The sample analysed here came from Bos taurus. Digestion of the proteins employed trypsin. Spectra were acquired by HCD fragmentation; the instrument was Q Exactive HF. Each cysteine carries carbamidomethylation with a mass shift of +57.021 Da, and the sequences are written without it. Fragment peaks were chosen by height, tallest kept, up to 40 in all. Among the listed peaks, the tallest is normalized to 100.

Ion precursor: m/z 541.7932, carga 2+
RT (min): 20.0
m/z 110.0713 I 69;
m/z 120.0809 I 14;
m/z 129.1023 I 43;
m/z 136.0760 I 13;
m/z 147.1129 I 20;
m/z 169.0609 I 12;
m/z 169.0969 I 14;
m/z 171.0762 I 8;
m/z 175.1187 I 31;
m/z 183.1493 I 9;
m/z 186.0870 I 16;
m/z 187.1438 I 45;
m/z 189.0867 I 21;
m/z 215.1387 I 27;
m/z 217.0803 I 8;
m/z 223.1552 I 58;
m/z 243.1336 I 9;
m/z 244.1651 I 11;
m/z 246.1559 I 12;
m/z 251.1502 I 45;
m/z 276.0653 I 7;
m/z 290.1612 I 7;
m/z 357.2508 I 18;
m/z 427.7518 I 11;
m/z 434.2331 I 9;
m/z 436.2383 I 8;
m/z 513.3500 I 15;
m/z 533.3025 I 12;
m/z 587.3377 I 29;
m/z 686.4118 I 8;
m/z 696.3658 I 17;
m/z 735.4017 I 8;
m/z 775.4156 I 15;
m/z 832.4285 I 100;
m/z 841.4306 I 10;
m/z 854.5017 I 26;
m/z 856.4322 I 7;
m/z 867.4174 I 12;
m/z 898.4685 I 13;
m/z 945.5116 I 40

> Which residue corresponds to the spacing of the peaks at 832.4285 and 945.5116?
The gap amounts to 113.0831; the matching residue is leucine or isoleucine (L/I) at residue mass 113.0841.

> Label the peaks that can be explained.
- 175.1187: y1
- 775.4156: y6
- 832.4285: y7
- 945.5116: y8
- 251.1502: b2
- 290.1612: b3-18
- 223.1552: a2
- 110.0713: Imm-H
- 120.0809: Imm-F

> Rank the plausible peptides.
HLGPQFVER
Certainty: 0.99

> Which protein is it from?
5', 3'-nucleotidase, cytosolic (NT5C, G3X6X2), residues 239 to 247.